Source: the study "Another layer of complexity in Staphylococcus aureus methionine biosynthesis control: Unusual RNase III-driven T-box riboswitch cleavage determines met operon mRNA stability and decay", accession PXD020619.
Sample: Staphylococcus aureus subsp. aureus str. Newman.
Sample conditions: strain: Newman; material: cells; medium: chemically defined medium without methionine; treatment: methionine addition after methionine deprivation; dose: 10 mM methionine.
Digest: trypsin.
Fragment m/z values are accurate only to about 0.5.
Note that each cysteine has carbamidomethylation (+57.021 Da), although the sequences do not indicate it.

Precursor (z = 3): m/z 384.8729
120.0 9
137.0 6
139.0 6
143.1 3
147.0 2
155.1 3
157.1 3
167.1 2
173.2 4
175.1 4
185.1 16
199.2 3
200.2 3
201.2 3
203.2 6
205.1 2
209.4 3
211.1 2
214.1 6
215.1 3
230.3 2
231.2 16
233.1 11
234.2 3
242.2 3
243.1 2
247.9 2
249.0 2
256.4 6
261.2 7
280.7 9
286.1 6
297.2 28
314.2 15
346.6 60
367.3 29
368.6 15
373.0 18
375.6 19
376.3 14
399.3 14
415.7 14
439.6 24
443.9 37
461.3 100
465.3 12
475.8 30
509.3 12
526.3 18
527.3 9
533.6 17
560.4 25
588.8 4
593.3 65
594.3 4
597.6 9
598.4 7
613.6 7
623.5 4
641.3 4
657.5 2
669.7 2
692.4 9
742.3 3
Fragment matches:
m/z 185.1: y1
m/z 314.2: y2
m/z 461.3: y3
m/z 231.2: y3^2+
m/z 560.4: y4
m/z 280.7: y4^2+
m/z 465.3: b4
m/z 233.1: b4^2+
m/z 593.3: b5
m/z 692.4: b6
m/z 346.6: b6^2+
m/z 167.1: y1-18
m/z 475.8: b8-18^2+
m/z 297.2: b5^2+ or y2-17
m/z 120.0: F immonium
m/z 594.3: b5 13C
Best match: HVVEQVFER[+10.0083]
Estimated confidence: 0.98
Theoretical neutral mass: 1151.5963 Da | Mass error: +0.5 ppm | Share of listed intensity explained: 52% | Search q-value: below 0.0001 | Organism: Staphylococcus aureus | Neutral mass: 1151.597 Da | Residues whose order the peaks leave open: H1-E4